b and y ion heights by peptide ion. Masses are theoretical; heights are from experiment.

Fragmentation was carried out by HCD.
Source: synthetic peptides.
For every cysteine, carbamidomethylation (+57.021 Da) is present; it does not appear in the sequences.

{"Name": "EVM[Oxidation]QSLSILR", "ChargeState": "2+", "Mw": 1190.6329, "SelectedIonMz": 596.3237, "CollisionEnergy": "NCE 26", "mz_values": [175.119, 229.118, 288.203, 376.154, 401.287, 408.751, 482.268, 488.319, 504.212, 531.802, 591.244, 601.403, 688.435, 704.328, 791.360, 816.494, 963.529], "intensity_values": [17, 10, 38, 14, 20, 2, 100, 77, 2, 8, 4, 59, 91, 1, 1, 78, 30], "annotation": ["y1+", "b2+", "y2+", "b3+", "y3+", "y7++", "y8++", "y4+", "b4+", "y9++", "b5+", "y5+", "y6+", "b6+", "b7+", "y7+", "y8+"]}

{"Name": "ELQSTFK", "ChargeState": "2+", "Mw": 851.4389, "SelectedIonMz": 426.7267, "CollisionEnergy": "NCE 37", "mz_values": [147.113, 243.134, 294.181, 395.229, 482.261, 610.320, 723.404], "intensity_values": [96, 3, 100, 35, 70, 20, 3], "annotation": ["y1+", "b2+", "y2+", "y3+", "y4+", "y5+", "y6+"]}

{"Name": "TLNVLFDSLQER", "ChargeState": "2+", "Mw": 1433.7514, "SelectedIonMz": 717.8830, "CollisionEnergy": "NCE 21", "mz_values": [175.119, 215.139, 304.162, 329.182, 428.250, 432.220, 504.261, 541.334, 545.304, 610.817, 632.336, 667.359, 688.403, 747.363, 803.430, 890.462, 894.432, 1003.546, 1007.516, 1106.584, 1131.604, 1220.627, 1260.647], "intensity_values": [6, 27, 9, 51, 72, 16, 2, 40, 7, 27, 20, 2, 12, 45, 5, 2, 100, 2, 84, 16, 2, 25, 1], "annotation": ["y1+", "b2+", "y2+", "b3+", "b4+", "y3+", "y8++", "b5+", "y4+", "y10++", "y5+", "y11++", "b6+", "y6+", "b7+", "b8+", "y7+", "b9+", "y8+", "y9+", "b10+", "y10+", "b11+"]}

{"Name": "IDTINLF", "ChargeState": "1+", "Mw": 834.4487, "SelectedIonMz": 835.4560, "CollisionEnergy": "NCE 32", "mz_values": [166.086, 229.118, 279.170, 330.166, 443.250, 557.293, 670.377], "intensity_values": [23, 50, 15, 100, 17, 42, 31], "annotation": ["y1+", "b2+", "y2+", "b3+", "b4+", "b5+", "b6+"]}

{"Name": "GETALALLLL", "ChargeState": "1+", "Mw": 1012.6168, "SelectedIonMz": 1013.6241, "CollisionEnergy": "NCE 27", "mz_values": [245.186, 359.156, 471.354, 472.240, 543.277, 656.361, 769.445, 882.529], "intensity_values": [4, 5, 2, 13, 41, 95, 100, 40], "annotation": ["y2+", "b4+", "y4+", "b5+", "b6+", "b7+", "b8+", "b9+"]}

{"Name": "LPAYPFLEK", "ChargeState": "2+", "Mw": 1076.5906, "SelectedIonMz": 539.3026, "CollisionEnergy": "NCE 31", "mz_values": [147.113, 211.144, 276.155, 282.181, 389.239, 398.716, 445.245, 482.761, 633.361, 689.366, 796.424, 867.461, 964.514], "intensity_values": [14, 8, 2, 4, 3, 2, 2, 100, 25, 3, 17, 25, 12], "annotation": ["y1+", "b2+", "y2+", "b3+", "y3+", "y6++", "b4+", "y8++", "y5+", "b6+", "y6+", "y7+", "y8+"]}

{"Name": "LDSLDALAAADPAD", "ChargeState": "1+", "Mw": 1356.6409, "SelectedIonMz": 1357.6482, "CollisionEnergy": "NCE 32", "mz_values": [205.082, 229.118, 302.135, 316.150, 417.162, 429.234, 544.261, 615.298, 630.273, 728.383, 799.420, 870.457], "intensity_values": [6, 20, 100, 65, 18, 7, 26, 80, 7, 24, 27, 9], "annotation": ["y2+", "b2+", "y3+", "b3+", "y4+", "b4+", "b5+", "b6+", "y7+", "b7+", "b8+", "b9+"]}

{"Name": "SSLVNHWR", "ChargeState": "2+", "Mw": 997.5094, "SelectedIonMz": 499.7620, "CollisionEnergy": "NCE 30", "mz_values": [175.071, 175.119, 288.155, 306.654, 356.188, 361.198, 387.224, 412.730, 456.246, 498.257, 612.300, 638.326, 711.369, 824.453, 911.485], "intensity_values": [18, 22, 25, 12, 22, 28, 5, 35, 22, 28, 100, 6, 83, 32, 3], "annotation": ["b2+", "y1+", "b3+", "y4++", "y5++", "y2+", "b4+", "y6++", "y7++", "y3+", "y4+", "b6+", "y5+", "y6+", "y7+"]}

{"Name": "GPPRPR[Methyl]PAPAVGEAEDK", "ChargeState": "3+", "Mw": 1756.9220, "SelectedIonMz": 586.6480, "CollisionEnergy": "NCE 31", "mz_values": [147.113, 155.081, 262.140, 338.206, 391.182, 422.251, 458.225, 462.219, 506.296, 555.830, 584.341, 648.862, 684.381, 747.352, 748.902, 806.416, 915.442, 1083.532], "intensity_values": [21, 2, 44, 8, 2, 3, 3, 9, 6, 8, 11, 53, 27, 2, 100, 84, 3, 5], "annotation": ["y1+", "b2+", "y2+", "b6++", "y3+", "b8++", "y9++", "y4+", "b10++", "b11++", "b12++", "b13++", "b14++", "y7+", "b15++", "b16++", "y9+", "y11+"]}

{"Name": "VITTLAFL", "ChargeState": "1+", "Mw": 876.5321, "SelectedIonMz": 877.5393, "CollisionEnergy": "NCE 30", "mz_values": [213.160, 279.170, 314.207, 415.255, 528.339, 599.376], "intensity_values": [100, 40, 42, 85, 44, 42], "annotation": ["b2+", "y2+", "b3+", "b4+", "b5+", "b6+"]}

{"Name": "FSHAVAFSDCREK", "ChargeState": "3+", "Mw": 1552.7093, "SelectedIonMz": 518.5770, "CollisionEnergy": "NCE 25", "mz_values": [147.113, 235.108, 296.647, 354.161, 372.167, 397.677, 443.204, 471.211, 506.729, 542.272, 556.264, 591.782, 592.287, 613.309, 660.312, 703.828, 707.314, 760.378, 794.346, 941.415, 962.437, 1012.452], "intensity_values": [7, 15, 52, 19, 22, 19, 15, 15, 26, 11, 41, 100, 74, 26, 100, 44, 15, 7, 22, 7, 7, 4], "annotation": ["y1+", "b2+", "y4++", "y5++", "b3+", "y6++", "b4+", "y7++", "y8++", "b5+", "y9++", "y10++", "y4+", "b6+", "y11++", "y12++", "y5+", "b7+", "y6+", "y7+", "b9+", "y8+"]}

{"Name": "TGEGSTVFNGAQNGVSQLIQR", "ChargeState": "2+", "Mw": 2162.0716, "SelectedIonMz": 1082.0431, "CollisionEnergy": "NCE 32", "mz_values": [159.076, 175.119, 288.119, 303.178, 345.140, 416.262, 432.173, 529.346, 533.220, 632.289, 657.404, 744.436, 779.357, 843.505, 900.526, 950.421, 1014.569, 1021.458, 1142.628, 1149.517, 1213.665, 1270.686, 1384.729, 1531.798, 1630.866, 1731.914], "intensity_values": [7, 26, 8, 39, 12, 30, 6, 20, 5, 9, 15, 65, 3, 9, 44, 2, 38, 3, 44, 2, 22, 70, 68, 100, 20, 7], "annotation": ["b2+", "y1+", "b3+", "y2+", "b4+", "y3+", "b5+", "y4+", "b6+", "b7+", "y5+", "y6+", "b8+", "y7+", "y8+", "b10+", "y9+", "b11+", "y10+", "b12+", "y11+", "y12+", "y13+", "y14+", "y15+", "y16+"]}